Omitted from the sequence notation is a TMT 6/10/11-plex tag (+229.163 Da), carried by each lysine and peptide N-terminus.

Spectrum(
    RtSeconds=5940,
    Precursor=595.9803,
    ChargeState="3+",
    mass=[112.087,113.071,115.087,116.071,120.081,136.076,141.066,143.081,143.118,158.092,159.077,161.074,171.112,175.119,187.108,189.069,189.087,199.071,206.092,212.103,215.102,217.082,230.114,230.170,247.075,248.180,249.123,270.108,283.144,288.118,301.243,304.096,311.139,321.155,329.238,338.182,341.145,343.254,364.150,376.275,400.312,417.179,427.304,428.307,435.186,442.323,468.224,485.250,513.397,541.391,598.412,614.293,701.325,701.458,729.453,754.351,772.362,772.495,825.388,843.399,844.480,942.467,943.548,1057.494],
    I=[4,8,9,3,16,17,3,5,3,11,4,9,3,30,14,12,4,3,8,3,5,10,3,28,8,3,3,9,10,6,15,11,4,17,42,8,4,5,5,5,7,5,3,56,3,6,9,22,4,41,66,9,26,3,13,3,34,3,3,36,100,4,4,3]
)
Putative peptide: VVIGMDVAASEFYR
Reliability: 99%
Mods: only the fixed ones
Calculated monoisotopic mass: 1784.9334 Da
Matched intensity: 94%
Bond coverage: 13 of 13
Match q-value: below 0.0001
Taxon: Equus caballus
Observed mass: 1784.919 Da
Fragment annotation: {"112.09": "immonium R-NH3", "115.09": "int(AA-CO)", "120.08": "immonium F", "136.08": "immonium Y", "141.07": "int(AS-H2O)", "143.08": "int(AA)", "143.12": "int(IG-CO)", "158.09": "y1-NH3", "159.08": "int(AS)", "161.07": "int(GM-CO)", "171.11": "int(IG)", "175.12": "y1", "187.11": "int(DV-CO)", "189.07": "int(GM)", "189.09": "int(SE-CO)", "199.07": "int(SE-H2O)", "212.10": "int(AAS-H2O)", "215.10": "int(DV)", "217.08": "int(SE)", "230.11": "int(AAS)", "230.17": "whole tag", "247.08": "int(MD)", "270.11": "int(ASE-H2O)", "283.14": "int(FY-CO)", "288.12": "int(ASE)", "301.24": "a1", "304.10": "int(GMD)", "311.14": "int(FY)", "321.16": "y2-NH3", "329.24": "b1", "338.18": "y2", "364.15": "int(SEF)", "400.31": "a2", "417.18": "int(IGMD)", "428.31": "b2", "435.19": "int(ASEF)", "468.22": "y3-NH3", "485.25": "y3", "513.40": "a3", "541.39": "b3", "598.41": "b4", "614.29": "y4", "701.33": "y5", "701.46": "a5", "729.45": "b5", "754.35": "y6-H2O", "772.36": "y6", "825.39": "y7-H2O", "843.40": "y7", "844.48": "b6", "942.47": "y8", "943.55": "b7", "1057.49": "y9"}

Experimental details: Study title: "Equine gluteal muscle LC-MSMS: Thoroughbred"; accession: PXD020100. Organism: Equus caballus. Experimental condition: strain: Thoroughbred; material: gluteus medius muscle; mixed groups: 5 RER-susceptible and 5 control horses in one TMT11 multiplex. Proteins were proteolysed with trypsin. Instrument: Q Exactive HF.